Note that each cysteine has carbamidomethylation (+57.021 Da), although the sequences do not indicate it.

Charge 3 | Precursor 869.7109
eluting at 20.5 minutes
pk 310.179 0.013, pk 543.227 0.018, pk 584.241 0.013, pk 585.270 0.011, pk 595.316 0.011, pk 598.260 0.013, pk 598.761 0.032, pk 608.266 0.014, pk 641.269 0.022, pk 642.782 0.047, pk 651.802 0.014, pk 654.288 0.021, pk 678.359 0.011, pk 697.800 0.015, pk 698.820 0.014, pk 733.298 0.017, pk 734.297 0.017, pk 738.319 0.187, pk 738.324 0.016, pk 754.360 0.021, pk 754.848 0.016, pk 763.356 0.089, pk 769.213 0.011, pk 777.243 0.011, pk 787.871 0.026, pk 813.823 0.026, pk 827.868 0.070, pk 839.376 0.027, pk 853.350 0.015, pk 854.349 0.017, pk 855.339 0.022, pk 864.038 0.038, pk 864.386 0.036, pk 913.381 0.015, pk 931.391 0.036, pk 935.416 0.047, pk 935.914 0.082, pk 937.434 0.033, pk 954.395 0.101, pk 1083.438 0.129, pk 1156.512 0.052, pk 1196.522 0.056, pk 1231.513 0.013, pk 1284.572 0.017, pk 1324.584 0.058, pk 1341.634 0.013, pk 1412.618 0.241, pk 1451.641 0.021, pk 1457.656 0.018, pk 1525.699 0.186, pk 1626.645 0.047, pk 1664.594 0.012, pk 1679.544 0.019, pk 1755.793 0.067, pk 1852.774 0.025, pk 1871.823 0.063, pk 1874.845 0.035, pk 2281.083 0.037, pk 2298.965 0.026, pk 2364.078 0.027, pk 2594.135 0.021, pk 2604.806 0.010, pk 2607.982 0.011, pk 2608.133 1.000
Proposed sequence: EDTCARPTPGAGAQIETNPGNCYK
How sure: 0.90
Calculated mass: 2606.1489 Da
Share of listed intensity explained: 38%
Bond coverage: 13 of 23
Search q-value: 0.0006
Species: Caulobacter vibrioides
Measured neutral mass: 2606.111 Da
Order taken from the database: E1-R6, P7-T8, P9-G10, G12-A13, N21-C22, Y23-K24
Matched peaks:
y2	310.179
b10(2+)	543.227
y4	584.241
b12-18(2+)	598.260
b12-17(2+)	598.761
y5	641.269
b13(2+)	642.782
b14-18(2+)	697.800
b6	733.298
y6	738.324
b15-18(2+)	754.360
b15-17(2+)	754.848
b15(2+)	763.356
b16(2+)	827.868
p-17(3+)	864.038
b8-18	913.381
b8	931.391
b18(2+)	935.416
b18(2+) iso1	935.914
b11	1156.512
b12-17	1196.522
b13	1284.572
b14	1412.618
y13	1451.641
b15	1525.699
b17	1755.793
y18	1874.845

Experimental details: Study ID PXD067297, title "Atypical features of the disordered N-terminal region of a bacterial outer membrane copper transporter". The sample analysed here came from Caulobacter vibrioides NA1000. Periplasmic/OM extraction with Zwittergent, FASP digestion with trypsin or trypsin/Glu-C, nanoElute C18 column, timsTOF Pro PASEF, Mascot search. Protease used: trypsin. Mass spectrometer: timsTOF Pro.